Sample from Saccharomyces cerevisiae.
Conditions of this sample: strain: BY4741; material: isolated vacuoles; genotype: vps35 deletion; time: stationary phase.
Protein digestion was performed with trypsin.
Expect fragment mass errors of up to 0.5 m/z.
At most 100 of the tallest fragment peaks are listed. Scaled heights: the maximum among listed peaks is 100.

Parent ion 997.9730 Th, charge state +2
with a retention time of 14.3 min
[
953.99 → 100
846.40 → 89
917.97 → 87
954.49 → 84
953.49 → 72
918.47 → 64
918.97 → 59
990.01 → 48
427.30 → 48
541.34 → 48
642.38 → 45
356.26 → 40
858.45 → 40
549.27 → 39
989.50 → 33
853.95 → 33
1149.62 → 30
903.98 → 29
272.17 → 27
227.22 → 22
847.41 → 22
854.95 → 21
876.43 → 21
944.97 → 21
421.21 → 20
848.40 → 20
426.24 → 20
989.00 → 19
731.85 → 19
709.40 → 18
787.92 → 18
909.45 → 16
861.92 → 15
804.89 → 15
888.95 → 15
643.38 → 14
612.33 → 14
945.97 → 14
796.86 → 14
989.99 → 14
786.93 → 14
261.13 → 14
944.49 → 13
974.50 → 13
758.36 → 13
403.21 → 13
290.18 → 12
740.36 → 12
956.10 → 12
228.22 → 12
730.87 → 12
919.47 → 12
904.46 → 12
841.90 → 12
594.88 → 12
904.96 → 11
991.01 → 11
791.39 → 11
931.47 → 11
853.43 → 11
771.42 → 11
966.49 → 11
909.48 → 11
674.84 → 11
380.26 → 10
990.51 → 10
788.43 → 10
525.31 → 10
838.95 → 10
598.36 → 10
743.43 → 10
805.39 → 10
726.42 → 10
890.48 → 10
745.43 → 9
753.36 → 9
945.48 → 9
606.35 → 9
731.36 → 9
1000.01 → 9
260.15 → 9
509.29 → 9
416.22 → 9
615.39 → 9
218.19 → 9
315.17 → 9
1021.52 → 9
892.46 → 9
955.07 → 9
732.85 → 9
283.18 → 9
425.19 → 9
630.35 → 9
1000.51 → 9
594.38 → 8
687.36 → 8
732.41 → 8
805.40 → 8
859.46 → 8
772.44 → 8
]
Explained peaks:
mz,ion
227.22,b2
272.17,y3-H2O
290.18,y3
356.26,b3
403.21,y4-H2O
421.21,y4
427.30,b4
541.34,b5
549.27,y5
642.38,b6
643.38,b6 isotope
726.42,b7-NH3
731.36,y7-H2O
743.43,b7
846.40,y8
847.41,y8 isotope
858.45,b8
859.46,b8 isotope
917.97,b16 2+
953.49,b17 2+
974.50,y9
989.00,parent-H2O 2+
1021.52,b9
1149.62,b10
Peptide candidates:
  ILEANTTDYKPAEQMEAA | 99%
Modifications: none | Molecular formula: C85H135N21O32S | Theoretical neutral mass: 1993.9303 Da | Precursor mass error: +0.6 ppm | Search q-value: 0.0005 | Protein match: Serine/threonine-protein kinase TOR1 (TOR1, P35169) | Residues: 1187-1204 | Measured neutral mass: 1993.931 Da | Order not shown by the fragments: P11-E13